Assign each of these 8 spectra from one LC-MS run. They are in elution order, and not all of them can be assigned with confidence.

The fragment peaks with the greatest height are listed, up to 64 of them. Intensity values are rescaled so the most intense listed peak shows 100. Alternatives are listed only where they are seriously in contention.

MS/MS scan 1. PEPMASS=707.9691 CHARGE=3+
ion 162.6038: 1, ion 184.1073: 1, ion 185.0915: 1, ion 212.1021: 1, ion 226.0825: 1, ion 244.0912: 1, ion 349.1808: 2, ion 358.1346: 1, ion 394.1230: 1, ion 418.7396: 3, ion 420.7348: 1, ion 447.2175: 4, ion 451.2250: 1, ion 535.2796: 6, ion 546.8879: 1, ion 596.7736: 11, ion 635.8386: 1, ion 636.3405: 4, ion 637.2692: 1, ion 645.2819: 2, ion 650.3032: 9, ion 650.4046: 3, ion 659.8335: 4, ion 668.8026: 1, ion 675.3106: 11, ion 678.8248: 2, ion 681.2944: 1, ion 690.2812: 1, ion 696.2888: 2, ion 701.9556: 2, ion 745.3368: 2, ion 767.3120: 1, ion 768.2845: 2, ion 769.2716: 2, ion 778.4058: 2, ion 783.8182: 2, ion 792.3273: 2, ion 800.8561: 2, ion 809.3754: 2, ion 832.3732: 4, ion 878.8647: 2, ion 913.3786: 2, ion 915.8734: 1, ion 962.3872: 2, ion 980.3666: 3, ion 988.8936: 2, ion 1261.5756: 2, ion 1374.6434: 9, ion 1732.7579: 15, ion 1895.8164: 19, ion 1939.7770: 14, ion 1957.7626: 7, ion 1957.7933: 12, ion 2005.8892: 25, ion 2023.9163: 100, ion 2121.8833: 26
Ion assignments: 349.1808 y3, 535.2796 y5, 650.3032 y6, 778.4058 y7, 447.2175 y8^2, 596.7736 y11^2, 915.8734 y16^2, 1261.5756 y12-H3PO4, 1374.6434 y13-H3PO4, 809.3754 y15-H3PO4^2, 1732.7579 y16-H3PO4, 1895.8164 y17-H3PO4, 988.8936 y17-NH3^2, 745.3368 b6-H2O, 832.3732 b7-H3PO4, 675.3106 prec-H3PO4^3, 701.9556 prec-H2O^3, 2121.8833 prec
Best hit: KYDQDLS[Phospho]PSDDKDSVSSR
Confidence: 99%
Competing matches: n/a
Intensity explained: 37%
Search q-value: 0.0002
Source protein: Kinesin light chain (LOC113112964, A0A6P6QMI6)

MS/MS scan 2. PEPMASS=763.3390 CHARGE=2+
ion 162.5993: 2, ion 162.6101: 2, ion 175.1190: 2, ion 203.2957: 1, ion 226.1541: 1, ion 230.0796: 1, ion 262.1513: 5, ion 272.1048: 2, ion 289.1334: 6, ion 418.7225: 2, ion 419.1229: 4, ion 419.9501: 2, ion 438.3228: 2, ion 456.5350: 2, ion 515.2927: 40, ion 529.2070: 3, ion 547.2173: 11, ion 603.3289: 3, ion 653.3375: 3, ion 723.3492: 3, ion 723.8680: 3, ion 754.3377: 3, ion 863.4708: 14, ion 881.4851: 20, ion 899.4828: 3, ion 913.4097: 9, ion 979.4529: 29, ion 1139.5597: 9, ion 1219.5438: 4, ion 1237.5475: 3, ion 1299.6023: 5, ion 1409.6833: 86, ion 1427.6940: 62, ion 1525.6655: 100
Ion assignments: 175.1190 y1, 262.1513 y2, 515.2927 y5, 979.4529 y9, 1237.5475 y11, 289.1334 b2, 547.2173 b4, 881.4851 y9-H3PO4, 1139.5597 y11-H3PO4, 1219.5438 y11-H2O, 1299.6023 y12-H3PO4, 272.1048 b2-NH3, 529.2070 b4-H2O, 913.4097 b8-H3PO4, 754.3377 prec-H2O^2, 1525.6655 prec, 419.1229 internal-C[Carbamidomethyl]EE
Best hit: KC[Carbamidomethyl]EEPLSS[Phospho]PGVSR
Confidence: 85%
Competing matches: KC[Carbamidomethyl]EEPLS[Phospho]SPGVSR - 15%
Intensity explained: 57%
Source protein: Protein phosphatase methylesterase 1 (LOC113038573, A0A6P6IW06)

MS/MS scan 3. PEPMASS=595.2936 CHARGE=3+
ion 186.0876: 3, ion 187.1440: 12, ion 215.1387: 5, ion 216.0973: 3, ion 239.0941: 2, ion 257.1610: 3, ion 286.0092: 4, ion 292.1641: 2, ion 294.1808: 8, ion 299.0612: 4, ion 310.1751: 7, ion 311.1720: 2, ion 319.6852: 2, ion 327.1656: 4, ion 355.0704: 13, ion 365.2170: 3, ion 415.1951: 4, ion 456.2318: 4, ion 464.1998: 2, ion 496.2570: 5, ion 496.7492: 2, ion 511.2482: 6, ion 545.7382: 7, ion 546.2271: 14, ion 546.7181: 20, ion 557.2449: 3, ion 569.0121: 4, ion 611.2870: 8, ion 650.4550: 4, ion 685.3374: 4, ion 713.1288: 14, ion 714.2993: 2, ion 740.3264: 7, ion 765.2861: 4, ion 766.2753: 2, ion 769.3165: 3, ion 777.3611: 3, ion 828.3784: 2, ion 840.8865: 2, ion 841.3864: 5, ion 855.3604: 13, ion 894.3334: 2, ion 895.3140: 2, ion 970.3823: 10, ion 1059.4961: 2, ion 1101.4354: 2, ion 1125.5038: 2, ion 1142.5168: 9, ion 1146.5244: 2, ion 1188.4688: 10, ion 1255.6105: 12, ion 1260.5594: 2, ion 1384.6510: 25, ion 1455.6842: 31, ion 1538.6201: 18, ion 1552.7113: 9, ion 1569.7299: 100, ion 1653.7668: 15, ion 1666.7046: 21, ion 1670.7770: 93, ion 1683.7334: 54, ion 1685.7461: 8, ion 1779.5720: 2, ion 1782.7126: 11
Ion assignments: 310.1751 y2, 511.2482 y4, 1142.5168 y9, 1255.6105 y10, 1384.6510 y11, 1455.6842 y12, 1569.7299 y13, 1670.7770 y14, 215.1387 b2, 292.1641 y2-H2O, 1125.5038 y9-NH3, 1552.7113 y13-NH3, 311.1720 b3-H2O, 187.1440 a2, 186.0876 internal-NA, 216.0973 internal-TN
Best hit: ITNAEIMRSQESNYK
Confidence: 99%
Competing matches: n/a
Intensity explained: 49%
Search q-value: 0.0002
Source protein: Complement factor H-like isoform X1 (LOC113064971, A0A6P6M6D3)

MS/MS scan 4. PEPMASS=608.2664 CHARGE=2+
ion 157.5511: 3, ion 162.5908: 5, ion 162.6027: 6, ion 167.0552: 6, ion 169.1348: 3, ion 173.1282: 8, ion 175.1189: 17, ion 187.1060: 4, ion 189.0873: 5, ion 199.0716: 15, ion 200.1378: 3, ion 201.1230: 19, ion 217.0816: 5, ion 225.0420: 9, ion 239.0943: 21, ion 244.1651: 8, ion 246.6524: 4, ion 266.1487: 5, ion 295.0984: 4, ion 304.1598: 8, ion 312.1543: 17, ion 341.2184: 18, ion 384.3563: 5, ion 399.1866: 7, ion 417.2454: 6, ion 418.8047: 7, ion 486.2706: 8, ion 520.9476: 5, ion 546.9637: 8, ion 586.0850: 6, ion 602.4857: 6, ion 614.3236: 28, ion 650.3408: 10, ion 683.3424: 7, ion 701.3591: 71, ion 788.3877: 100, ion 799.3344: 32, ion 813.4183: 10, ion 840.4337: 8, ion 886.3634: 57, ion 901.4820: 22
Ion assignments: 175.1189 y1, 304.1598 y2, 417.2454 y3, 799.3344 y6, 886.3634 y7, 217.0816 b2, 486.2706 y4-H3PO4, 614.3236 y5-H3PO4, 701.3591 y6-H3PO4, 788.3877 y7-H3PO4, 199.0716 b2-H2O, 312.1543 b3-H2O, 399.1866 b4-H2O, 189.0873 a2, 173.1282 internal-SL-CO, 201.1230 internal-SL
Best hit: ESLSSQS[Phospho]LER
Confidence: 98%
Competing matches: n/a
Intensity explained: 68%

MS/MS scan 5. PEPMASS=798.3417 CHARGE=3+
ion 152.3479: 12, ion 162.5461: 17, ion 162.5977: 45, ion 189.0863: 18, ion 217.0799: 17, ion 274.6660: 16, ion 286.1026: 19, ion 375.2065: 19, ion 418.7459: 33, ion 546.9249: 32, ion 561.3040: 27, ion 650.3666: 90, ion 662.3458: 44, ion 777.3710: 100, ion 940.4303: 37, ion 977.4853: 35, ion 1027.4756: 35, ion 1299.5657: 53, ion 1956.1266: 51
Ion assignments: 561.3040 y5, 662.3458 y6, 777.3710 y7, 940.4303 y8, 1027.4756 y9, 217.0799 b2, 286.1026 b3-H2O, 189.0863 a2
Best hit: DTSSSIISHS[Phospho]PSSSYDTSVEAR
Confidence: 45%
Competing matches: DTSSSIIS[Phospho]HSPSSSYDTSVEAR - 15%; DTS[Phospho]SSIISHSPSSSYDTSVEAR - 10%; DTSSS[Phospho]IISHSPSSSYDTSVEAR - 10%

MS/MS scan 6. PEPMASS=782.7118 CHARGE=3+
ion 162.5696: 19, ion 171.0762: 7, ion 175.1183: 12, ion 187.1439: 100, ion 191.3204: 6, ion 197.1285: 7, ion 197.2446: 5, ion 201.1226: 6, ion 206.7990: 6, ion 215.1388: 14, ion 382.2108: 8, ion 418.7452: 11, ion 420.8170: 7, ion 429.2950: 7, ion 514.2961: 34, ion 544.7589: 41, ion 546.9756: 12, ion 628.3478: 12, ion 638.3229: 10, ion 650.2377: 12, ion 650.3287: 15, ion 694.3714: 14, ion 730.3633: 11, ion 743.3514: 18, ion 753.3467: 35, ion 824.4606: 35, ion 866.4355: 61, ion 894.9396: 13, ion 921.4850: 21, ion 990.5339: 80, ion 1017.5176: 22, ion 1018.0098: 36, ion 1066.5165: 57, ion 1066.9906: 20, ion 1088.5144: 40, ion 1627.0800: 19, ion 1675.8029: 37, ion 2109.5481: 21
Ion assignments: 175.1183 y1, 514.2961 y4, 628.3478 y5, 824.4606 y7, 1088.5144 y9, 544.7589 y9^2, 215.1388 b2, 990.5339 y9-H3PO4, 1017.5176 y18-H3PO4^2, 197.1285 b2-H2O, 187.1439 a2, 201.1226 internal-LS
Best hit: TLSDVEDQKELPS[Phospho]PVNPELR
Confidence: 90%
Competing matches: n/a
Intensity explained: 45%
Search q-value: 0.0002

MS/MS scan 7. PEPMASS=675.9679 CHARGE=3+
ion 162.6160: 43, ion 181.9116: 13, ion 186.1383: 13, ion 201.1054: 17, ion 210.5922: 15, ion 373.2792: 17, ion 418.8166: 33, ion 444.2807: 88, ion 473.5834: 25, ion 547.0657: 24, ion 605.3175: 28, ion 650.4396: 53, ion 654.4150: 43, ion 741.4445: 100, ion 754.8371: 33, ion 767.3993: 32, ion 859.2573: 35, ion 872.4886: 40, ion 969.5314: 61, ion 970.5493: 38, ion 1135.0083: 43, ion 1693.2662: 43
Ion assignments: 444.2807 y4, 654.4150 y6, 741.4445 y7, 872.4886 y8, 969.5314 y9
Best hit: SSSFGSSSS[Phospho]YPMSPIPSIK
Confidence: 15%
Competing matches: SS[Phospho]SFGSSSSYPMSPIPSIK - 15%; S[Phospho]SSFGSSSSYPMSPIPSIK - 10%; SSSFGSS[Phospho]SSYPMSPIPSIK - 10%

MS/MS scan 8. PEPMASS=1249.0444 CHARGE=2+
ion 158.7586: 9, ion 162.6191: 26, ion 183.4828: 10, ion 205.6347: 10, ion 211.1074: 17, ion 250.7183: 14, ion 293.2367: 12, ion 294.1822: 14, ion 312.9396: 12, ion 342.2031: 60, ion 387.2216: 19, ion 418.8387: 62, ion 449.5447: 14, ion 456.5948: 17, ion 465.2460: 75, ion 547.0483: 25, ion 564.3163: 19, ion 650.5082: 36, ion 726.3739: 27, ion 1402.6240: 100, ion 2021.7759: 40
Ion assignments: 294.1822 y2, 465.2460 y4, 564.3163 y5, 1402.6240 y12, 342.2031 b3, 211.1074 b2-H2O, 726.3739 b7-H3PO4
Best hit: [Acetyl]-SVLSDS[Phospho]LGDVSSDSFWEVGNFK
Confidence: 65%
Competing matches: [Acetyl]-SVLS[Phospho]DSLGDVSSDSFWEVGNFK - 20%
Source protein: Protein kinase C and casein kinase substrate in neurons protein 2-like isoform X1 (LOC113048332, A0A6P6K0Z3)

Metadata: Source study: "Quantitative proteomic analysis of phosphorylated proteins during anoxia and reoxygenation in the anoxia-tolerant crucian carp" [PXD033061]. The analysed material came from Carassius carassius. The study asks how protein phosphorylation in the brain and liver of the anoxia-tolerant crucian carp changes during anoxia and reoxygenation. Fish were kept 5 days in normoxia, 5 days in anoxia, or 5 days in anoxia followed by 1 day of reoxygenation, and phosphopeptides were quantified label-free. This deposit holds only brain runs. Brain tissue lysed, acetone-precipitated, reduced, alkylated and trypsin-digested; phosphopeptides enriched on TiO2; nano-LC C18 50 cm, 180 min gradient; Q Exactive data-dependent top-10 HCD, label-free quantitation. The sample: material: brain; extract: phosphopeptides (TiO2 enrichment). Proteins were digested with trypsin. Acquired on Q Exactive.